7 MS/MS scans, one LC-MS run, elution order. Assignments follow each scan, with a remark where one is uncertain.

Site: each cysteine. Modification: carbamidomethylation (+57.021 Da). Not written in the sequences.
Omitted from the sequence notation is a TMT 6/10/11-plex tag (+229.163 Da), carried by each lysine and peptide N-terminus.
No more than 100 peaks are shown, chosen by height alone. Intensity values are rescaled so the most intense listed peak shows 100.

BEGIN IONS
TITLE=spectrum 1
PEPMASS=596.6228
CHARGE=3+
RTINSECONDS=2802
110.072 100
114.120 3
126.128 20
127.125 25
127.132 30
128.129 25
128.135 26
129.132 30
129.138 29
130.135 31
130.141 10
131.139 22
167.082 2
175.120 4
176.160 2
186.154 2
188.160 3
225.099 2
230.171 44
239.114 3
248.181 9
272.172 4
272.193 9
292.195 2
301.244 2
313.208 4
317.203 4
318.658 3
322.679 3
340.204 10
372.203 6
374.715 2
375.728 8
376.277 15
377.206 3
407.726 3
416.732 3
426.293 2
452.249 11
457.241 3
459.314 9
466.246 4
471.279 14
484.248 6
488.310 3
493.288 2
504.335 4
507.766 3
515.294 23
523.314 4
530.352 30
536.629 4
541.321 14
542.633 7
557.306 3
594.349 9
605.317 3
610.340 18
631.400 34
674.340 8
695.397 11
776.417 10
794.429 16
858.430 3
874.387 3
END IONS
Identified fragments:
376.277 y1
523.314 y2
594.349 y3
695.397 y4
416.732 y5^2+
377.206 b1
605.317 b3
459.314 y2-64
530.352 y3-64
631.400 y4-64
407.726 y5-18^2+
426.293 b2-64
541.321 b3-64
674.340 b4-98
858.430 b6-98
110.072 immonium H
230.171 whole tag
126.128 reporter
127.125 reporter
127.132 reporter
128.129 reporter
128.135 reporter
129.132 reporter
129.138 reporter
130.135 reporter
130.141 reporter
131.139 reporter
Putative peptide: M(ox)LDS(ph)PSHTAM(ox)K (prob. 0.90); M(ox)LDSPS(ph)HTAM(ox)K (prob. 0.05)
Formula: C66[13C]8H125N16[15N]2O26PS2; Share of listed intensity explained: 71%; Neutral mass: 1786.847 Da

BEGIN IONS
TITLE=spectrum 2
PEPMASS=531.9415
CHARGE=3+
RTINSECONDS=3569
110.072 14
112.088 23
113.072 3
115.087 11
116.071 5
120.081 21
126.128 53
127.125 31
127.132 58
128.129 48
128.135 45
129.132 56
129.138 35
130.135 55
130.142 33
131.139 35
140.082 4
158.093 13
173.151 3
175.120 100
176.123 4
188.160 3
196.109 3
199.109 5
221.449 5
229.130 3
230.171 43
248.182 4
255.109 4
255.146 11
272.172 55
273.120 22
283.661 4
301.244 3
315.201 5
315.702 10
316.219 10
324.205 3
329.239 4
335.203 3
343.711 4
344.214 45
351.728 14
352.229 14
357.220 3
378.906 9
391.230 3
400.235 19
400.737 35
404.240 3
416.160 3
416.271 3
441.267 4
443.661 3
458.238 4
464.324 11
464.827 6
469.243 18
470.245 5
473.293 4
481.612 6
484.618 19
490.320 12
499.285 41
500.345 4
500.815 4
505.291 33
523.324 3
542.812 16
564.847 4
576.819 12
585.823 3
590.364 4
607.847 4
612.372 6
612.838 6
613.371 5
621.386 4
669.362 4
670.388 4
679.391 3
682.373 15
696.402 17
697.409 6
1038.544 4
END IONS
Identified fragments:
175.120 y1
272.172 y2
344.214 b1
441.267 b2
682.373 b5
542.812 b8^2+
158.093 y1-17
255.146 y2-17
576.819 y11-98^2+
612.838 b10-98^2+
316.219 a1
499.285 prec-98^3+
112.088 immonium R-17
120.081 immonium F
230.171 whole tag
126.128 reporter
127.125 reporter
127.132 reporter
128.129 reporter
128.135 reporter
129.132 reporter
129.138 reporter
130.135 reporter
130.142 reporter
131.139 reporter
176.123 y1 13C
Putative peptide: NPPSGFVRAS(ph)PR (prob. 0.99)
Formula: C64[13C]4H110N20[15N]O21P; Share of listed intensity explained: 67%; Neutral mass: 1592.803 Da

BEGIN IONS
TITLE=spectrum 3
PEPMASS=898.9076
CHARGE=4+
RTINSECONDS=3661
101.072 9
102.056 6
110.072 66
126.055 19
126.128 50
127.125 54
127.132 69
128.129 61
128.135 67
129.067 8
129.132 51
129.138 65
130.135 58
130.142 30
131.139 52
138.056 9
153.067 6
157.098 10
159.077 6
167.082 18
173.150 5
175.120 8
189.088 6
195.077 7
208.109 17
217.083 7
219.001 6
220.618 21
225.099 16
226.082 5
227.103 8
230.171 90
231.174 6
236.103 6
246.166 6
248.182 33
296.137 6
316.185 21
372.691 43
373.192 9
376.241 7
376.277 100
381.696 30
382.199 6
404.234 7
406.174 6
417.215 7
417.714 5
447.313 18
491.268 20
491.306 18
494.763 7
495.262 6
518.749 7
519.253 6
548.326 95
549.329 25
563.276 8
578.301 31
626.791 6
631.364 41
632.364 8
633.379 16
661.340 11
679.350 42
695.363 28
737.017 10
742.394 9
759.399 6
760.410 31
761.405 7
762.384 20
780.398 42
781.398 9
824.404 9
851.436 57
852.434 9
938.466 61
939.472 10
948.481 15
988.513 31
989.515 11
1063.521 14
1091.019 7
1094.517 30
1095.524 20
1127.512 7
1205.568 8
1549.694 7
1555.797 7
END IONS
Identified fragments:
376.277 y1
491.306 y2
548.326 y3
695.363 y4
824.404 y5
1127.512 y8
404.234 b2
491.268 b3
578.301 b4
679.350 b5
780.398 b6
851.436 b7
938.466 b8
631.364 y4-64
760.410 y5-64
948.481 y7-64
1063.521 y8-64
661.340 b5-18
762.384 b6-18
1094.517 b10-98
376.241 a2
159.077 int. AS
189.088 int. ST
217.083 int. SE
225.099 int. HS
296.137 int. HSA
102.056 immonium E
110.072 immonium H
230.171 whole tag
126.128 reporter
127.125 reporter
127.132 reporter
128.129 reporter
128.135 reporter
129.132 reporter
129.138 reporter
130.135 reporter
130.142 reporter
131.139 reporter
231.174 whole tag 13C
549.329 y3 13C
632.364 y4-64 13C
781.398 b6 13C
852.434 b7 13C
939.472 b8 13C
1095.524 b10-98 13C
Putative peptide: SSSSTTASSS(ph)PSTVVHSAHSEAADSTEM(ox)GDK (prob. 0.60); SSSSTTASS(ph)SPSTVVHSAHSEAADSTEM(ox)GDK (prob. 0.10); SSSSTTASSSPS(ph)TVVHSAHSEAADSTEM(ox)GDK (prob. 0.05)
Neutral mass: 3591.601 Da

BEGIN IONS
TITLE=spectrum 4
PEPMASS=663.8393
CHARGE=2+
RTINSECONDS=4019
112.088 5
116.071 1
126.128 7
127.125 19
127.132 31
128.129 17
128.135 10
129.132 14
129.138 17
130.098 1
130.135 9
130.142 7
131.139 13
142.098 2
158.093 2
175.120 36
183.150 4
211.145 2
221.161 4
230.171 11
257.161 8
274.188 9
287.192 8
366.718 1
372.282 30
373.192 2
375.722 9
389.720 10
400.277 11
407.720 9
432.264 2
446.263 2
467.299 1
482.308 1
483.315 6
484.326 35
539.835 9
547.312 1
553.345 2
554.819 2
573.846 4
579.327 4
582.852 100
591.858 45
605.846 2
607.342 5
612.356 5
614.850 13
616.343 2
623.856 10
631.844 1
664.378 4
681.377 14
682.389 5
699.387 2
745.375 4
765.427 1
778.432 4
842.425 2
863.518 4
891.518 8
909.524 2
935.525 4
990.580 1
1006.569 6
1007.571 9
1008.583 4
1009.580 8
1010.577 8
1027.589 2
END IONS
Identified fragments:
175.120 y1
274.188 y2
484.326 y4
287.192 b1
400.277 b2
547.312 b3
158.093 y1-17
257.161 y2-17
467.299 y4-17
553.345 y5-98
682.389 y6-98
483.315 b3-64
612.356 b4-64
745.375 b5-98
842.425 b6-98
372.282 a2
614.850 prec-98^2+
631.844 prec-64^2+
112.088 immonium R-17
230.171 whole tag
126.128 reporter
127.125 reporter
127.132 reporter
128.129 reporter
128.135 reporter
129.132 reporter
129.138 reporter
130.135 reporter
130.142 reporter
131.139 reporter
Putative peptide: GIM(ox)ES(ph)PIVR (prob. 0.99)
Formula: C51[13C]4H97N13[15N]O19PS; Share of listed intensity explained: 52%; Neutral mass: 1325.664 Da

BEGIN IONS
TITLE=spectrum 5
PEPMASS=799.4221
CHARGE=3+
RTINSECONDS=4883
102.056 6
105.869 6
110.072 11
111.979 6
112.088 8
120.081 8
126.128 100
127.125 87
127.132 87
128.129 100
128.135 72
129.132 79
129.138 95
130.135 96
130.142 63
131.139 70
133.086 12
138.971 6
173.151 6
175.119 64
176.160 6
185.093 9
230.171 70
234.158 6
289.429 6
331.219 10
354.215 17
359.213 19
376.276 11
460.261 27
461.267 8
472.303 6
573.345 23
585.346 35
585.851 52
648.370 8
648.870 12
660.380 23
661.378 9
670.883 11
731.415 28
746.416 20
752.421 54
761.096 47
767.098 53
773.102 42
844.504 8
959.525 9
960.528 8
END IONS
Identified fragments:
175.119 y1
585.346 y8^2+
359.213 b1
460.261 b2
573.345 b3
660.380 b4
731.415 b5
844.504 b6
959.525 b7
354.215 y3-17
331.219 a1
102.056 immonium E
112.088 immonium R-17
230.171 whole tag
126.128 reporter
127.125 reporter
127.132 reporter
128.129 reporter
128.135 reporter
129.132 reporter
129.138 reporter
130.135 reporter
130.142 reporter
131.139 reporter
461.267 b2 13C
661.378 b4 13C
960.528 b7 13C
Putative peptide: ETISAIDTS(ph)PKENTPVR (prob. 0.80); ETISAIDT(ph)SPKENTPVR (prob. 0.15)
Neutral mass: 2395.244 Da

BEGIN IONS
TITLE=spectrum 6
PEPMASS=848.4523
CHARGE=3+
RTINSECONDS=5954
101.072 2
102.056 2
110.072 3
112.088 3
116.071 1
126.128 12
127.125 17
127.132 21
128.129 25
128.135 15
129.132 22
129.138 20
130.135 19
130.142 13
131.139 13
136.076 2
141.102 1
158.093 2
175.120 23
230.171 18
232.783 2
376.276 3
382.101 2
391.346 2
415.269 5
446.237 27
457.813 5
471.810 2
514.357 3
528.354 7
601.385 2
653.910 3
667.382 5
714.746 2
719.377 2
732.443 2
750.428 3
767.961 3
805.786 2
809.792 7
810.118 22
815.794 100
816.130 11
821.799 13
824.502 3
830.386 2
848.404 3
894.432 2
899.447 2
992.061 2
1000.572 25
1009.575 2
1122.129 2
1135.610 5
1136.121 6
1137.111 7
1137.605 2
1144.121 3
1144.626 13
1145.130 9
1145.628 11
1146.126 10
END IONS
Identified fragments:
175.120 y1
446.237 y4
894.432 y8
415.269 b3^2+
471.810 b4^2+
528.354 b5^2+
992.061 b13^2+
158.093 y1-17
1000.572 b14-98^2+
815.794 prec-98^3+
101.072 immonium Q
102.056 immonium E
112.088 immonium R-17
136.076 immonium Y
230.171 whole tag
126.128 reporter
127.125 reporter
127.132 reporter
128.129 reporter
128.135 reporter
129.132 reporter
129.138 reporter
130.135 reporter
130.142 reporter
131.139 reporter
816.130 prec-98^3+ 13C
Putative peptide: KQNLLAS(ph)REALYGDAAER (prob. 0.90)
Formula: C101[13C]8H182N29[15N]2O36P; Share of listed intensity explained: 71%; Neutral mass: 2542.335 Da

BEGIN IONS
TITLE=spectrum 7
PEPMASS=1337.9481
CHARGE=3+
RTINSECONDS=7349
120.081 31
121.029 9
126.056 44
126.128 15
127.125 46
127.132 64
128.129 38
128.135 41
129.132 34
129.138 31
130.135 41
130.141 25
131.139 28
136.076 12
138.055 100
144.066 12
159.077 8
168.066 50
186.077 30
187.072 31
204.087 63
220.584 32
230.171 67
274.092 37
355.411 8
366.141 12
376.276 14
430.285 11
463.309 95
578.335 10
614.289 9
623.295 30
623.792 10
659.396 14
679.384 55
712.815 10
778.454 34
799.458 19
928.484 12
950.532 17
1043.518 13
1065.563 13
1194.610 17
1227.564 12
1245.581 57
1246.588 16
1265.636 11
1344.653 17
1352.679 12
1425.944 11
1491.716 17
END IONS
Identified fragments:
376.276 y1
463.309 y2
578.335 y3
679.384 y4
778.454 y5
950.532 y7
1065.563 y8
1194.610 y9
1265.636 y10
1352.679 y11
430.285 b2
659.396 b4
799.458 b6-98
928.484 b7-98
1043.518 b8-98
1245.581 b10-98
1344.653 b11-98
1491.716 b12-98
159.077 int. GT
187.072 int. GE
120.081 immonium F
230.171 whole tag
126.128 reporter
127.125 reporter
127.132 reporter
128.129 reporter
128.135 reporter
129.132 reporter
129.138 reporter
130.135 reporter
130.141 reporter
131.139 reporter
1246.588 b10-98 13C
Putative peptide: LSQTAS(ph)EDSDVFGEADAIQNNGTSAEDTAVTDSK (prob. 0.90)
Formula: C156[13C]8H262N41[15N]2O71P; Share of listed intensity explained: 66%; Neutral mass: 4010.822 Da

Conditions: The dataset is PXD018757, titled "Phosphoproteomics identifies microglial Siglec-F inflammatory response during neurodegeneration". The sample analysed here came from Mus musculus. Phosphoproteomics of mouse models of neurodegeneration (CK-p25, 5XFAD, Tau P301S) in hippocampus and cortex, compared with wild-type or control mice. TMT-multiplexed peptides were enriched for phosphotyrosine, MAPK/CDK substrate motifs or global phosphopeptides. Experimental condition: method: TMT labelled, phosphopeptide enrichment, LC-MS/MS. Protein digestion was performed with trypsin. These are HCD spectra.